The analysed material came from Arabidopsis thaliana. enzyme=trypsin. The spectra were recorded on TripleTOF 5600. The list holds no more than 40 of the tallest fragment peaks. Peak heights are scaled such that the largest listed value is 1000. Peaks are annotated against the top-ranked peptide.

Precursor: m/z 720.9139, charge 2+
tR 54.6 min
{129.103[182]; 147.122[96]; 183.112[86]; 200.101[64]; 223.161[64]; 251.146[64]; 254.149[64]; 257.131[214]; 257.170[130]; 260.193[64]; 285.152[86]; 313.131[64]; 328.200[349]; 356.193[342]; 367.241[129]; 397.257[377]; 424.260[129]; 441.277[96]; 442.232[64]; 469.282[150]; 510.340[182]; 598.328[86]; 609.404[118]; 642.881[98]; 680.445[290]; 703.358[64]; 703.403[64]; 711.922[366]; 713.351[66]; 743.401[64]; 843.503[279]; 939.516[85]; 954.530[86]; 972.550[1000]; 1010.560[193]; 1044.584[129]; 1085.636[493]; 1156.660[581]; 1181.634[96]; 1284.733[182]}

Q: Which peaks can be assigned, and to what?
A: 260.193 -> y(2); 397.257 -> y(3); 510.340 -> y(4); 609.404 -> y(5); 680.445 -> y(6); 843.503 -> y(7); 972.550 -> y(8); 1085.636 -> y(9); 1156.660 -> y(10); 1284.733 -> y(12); 642.881 -> y(12)++; 285.152 -> b(4); 356.193 -> b(5); 469.282 -> b(6); 598.328 -> b(7); 1044.584 -> b(11); 1181.634 -> b(12); 954.530 -> y(8)-H2O; 129.103 -> a(2); 328.200 -> a(5); 711.922 -> precursor-H2O++

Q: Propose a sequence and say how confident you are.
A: {"GVGAAIEYAVLHLK": "very high"}

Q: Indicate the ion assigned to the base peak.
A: m/z 972.550 is labelled y(8), which refers to the last 8 residues (EYAVLHLK), charge 1+.

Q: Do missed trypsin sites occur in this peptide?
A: No missed cleavages.

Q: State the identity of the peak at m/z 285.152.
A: The peak at m/z 285.152 is the ion b(4), which here means the first 4 residues (GVGA), charge 1+.